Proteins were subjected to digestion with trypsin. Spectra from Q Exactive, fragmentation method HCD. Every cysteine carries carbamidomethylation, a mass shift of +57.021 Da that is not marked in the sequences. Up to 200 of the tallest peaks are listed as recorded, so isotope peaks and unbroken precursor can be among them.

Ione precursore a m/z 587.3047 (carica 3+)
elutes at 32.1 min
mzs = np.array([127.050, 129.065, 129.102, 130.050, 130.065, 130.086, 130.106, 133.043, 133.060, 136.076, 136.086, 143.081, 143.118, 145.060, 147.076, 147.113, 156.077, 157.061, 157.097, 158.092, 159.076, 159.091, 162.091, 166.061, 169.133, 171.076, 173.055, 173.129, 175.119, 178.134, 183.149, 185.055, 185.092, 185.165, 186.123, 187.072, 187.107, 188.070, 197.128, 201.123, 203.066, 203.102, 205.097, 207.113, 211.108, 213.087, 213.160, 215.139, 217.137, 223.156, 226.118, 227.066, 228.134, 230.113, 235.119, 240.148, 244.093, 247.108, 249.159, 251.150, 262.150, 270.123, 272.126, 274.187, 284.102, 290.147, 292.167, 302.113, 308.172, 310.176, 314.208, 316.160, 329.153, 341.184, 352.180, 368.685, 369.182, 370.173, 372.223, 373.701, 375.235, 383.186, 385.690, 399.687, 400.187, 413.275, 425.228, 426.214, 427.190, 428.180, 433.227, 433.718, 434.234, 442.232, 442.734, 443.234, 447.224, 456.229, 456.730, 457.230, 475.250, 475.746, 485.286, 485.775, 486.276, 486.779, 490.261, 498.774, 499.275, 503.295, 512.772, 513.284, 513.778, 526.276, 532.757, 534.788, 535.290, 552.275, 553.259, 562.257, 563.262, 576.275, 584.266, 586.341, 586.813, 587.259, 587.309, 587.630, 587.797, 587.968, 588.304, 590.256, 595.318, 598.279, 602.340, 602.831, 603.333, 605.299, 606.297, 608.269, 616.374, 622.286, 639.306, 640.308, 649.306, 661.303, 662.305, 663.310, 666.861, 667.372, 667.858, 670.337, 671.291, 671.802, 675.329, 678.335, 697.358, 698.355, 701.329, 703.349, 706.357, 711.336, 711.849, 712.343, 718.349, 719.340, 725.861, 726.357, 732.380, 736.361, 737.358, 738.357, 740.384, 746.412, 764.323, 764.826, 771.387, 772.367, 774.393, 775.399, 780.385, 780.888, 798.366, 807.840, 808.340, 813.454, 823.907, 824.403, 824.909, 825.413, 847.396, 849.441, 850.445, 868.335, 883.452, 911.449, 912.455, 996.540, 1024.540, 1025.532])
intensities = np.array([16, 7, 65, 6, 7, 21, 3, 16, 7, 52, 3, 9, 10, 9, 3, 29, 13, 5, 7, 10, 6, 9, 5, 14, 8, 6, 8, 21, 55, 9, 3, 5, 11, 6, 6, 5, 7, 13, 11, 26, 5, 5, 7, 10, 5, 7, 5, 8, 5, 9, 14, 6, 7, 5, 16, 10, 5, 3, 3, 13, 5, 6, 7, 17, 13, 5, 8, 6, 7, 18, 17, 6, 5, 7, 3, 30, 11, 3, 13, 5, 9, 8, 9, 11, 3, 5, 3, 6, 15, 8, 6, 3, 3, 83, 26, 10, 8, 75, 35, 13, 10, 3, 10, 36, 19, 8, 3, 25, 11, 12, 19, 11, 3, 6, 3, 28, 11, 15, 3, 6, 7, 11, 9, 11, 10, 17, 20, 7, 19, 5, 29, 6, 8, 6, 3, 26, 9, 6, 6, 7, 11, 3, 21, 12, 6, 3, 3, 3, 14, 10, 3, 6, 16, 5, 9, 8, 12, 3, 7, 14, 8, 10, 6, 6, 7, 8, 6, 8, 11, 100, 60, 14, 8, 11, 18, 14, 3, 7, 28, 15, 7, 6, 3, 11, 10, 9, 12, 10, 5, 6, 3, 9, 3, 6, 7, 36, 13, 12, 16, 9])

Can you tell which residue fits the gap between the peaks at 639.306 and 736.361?
The gap comes to 97.055. The residue that fits is proline (P), residue mass 97.053.

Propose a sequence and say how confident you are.
LSSCRAVHLPSGGQYK
Confidence in the match: 0.99

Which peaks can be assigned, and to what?
147.113 [y1]; 310.176 [y2]; 552.275 [y5]; 639.306 [y6]; 736.361 [y7]; 368.685 [y7++]; 849.441 [y8]; 425.228 [y8++]; 780.385 [y14++]; 823.907 [y15++]; 201.123 [b2]; 675.329 [b6]; 774.393 [b7]; 911.449 [b8]; 456.229 [b8++]; 1024.540 [b9]; 512.772 [b9++]; 725.861 [b14++]; 129.102 [y1-H2O]; 130.086 [y1-NH3]; 292.167 [y2-H2O]; 147.076 [y2-NH3++]; 211.108 [y3-NH3++]; 622.286 [y6-NH3]; 718.349 [y7-H2O]; 719.340 [y7-NH3]; 771.387 [y14-H2O++]; 447.224 [b8-H2O++]; 173.129 [a2]; 883.452 [a8]; 996.540 [a9]; 308.172 [int AVH]; 427.190 [int PSGGQ]; 590.256 [int PSGGQY]; 133.043 [imm(C(cam))]; 136.076 [imm(Y)]; 456.730 [b8++ 13C]; 457.230 [b8++ 13C2]; 640.308 [y6 13C]; 726.357 [b14++ 13C]; 775.399 [b7 13C]; 780.888 [y14++ 13C]; 824.403 [y15++ 13C]; 824.909 [y15++ 13C2]; 825.413 [y15++ 13C3]; 850.445 [y8 13C]; 912.455 [b8 13C]